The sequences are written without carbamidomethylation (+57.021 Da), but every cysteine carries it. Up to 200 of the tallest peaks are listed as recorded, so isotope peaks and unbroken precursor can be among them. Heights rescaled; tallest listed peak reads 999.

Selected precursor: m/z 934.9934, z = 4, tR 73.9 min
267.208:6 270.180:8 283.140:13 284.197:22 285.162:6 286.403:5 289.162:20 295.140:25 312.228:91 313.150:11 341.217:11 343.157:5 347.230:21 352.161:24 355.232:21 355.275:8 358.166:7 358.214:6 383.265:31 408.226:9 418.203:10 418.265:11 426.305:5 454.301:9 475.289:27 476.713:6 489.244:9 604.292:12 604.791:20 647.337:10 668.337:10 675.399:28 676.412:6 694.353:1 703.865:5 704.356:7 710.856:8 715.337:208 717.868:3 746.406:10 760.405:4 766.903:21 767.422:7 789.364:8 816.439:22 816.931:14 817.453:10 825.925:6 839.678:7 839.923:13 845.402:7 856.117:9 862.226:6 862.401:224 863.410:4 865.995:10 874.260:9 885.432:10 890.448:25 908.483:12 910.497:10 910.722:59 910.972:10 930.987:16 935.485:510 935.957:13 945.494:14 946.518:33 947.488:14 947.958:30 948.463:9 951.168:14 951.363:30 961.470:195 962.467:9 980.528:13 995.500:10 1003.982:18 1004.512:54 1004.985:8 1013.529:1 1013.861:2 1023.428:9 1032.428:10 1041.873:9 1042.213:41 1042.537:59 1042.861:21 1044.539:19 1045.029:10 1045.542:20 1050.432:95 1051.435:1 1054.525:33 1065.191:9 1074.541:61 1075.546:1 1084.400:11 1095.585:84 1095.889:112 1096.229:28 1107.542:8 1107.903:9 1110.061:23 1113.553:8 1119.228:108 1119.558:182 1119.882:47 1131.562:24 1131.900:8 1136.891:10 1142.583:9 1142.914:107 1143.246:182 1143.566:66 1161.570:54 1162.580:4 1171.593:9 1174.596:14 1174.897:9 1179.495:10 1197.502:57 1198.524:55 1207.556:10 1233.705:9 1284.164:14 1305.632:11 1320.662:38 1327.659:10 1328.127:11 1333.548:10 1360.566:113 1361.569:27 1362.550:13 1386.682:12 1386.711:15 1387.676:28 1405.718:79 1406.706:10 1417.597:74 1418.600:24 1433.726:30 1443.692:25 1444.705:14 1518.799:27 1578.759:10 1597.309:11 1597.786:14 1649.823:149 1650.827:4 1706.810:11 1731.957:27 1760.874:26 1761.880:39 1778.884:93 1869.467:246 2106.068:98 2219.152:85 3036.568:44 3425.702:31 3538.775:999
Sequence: VVLAACSWQRPHLIVLDEPTNYLDRDSLGALSK
Certainty: high, 90%
Modified residues: only the fixed ones
Theoretical neutral mass: 3735.9407 Da
Share of listed intensity explained: 35%
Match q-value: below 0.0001
Taxon: Sordaria macrospora
Residues whose order the peaks leave open: W8-R10, P11-H12, L16-D17, P19-D24, R25-D26, S27-L28, L31-K33
Peak annotations:
  3538.775 y31
  1649.823 y15
  2106.068 y19
  1778.884 y16
  312.228 b3
  2219.152 y20
  1405.718 b12
  3036.568 y26
  1761.880 y16-NH3
  1320.662 y12-NH3
  946.518 y9
  383.265 b4
  3425.702 y30
  1433.726 y13-H2O
  675.399 y7
  1387.676 b24-NH3 2+
  1518.799 b13
  475.289 y5
  1760.874 y16-H2O
  295.140 int PTN-H2O
  1110.061 y20 2+
  284.197 int VLA
  816.439 b14 2+
  355.232 int VLAA
  347.230 y3
  1044.539 b18 2+
  1003.982 y18 2+
  418.265 y4
  313.150 int PTN
  995.500 y18-NH3 2+
  1142.583 y30 3+
  1171.593 b10
  1041.873 y27 3+
  454.301 b5
  856.117 y23 3+
  426.305 a5
  1650.827 y15 isotope
  717.868 y13-NH3 2+
  694.353 b12-H2O 2+
Likely interfering peptide: HPEEVDDEVFYGPQSLVFPEAENR, charge 3, m/z 935.10; its peaks: y2 289.162, y3 418.203, y6 715.337, y7 862.401, b8 951.363, y8 961.470, b9 1050.432, b10 1197.502, b11 1360.566

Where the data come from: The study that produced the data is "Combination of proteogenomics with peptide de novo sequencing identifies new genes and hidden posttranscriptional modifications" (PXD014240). Biological source: Sordaria macrospora. The sample: strain: R19027 (wild type); genotype: wild type; genome: PRJNA391581; material: mycelium; time: 7 days; medium: BMM liquid medium; method: trypsin digestion, pH 8. Cleaved with trypsin.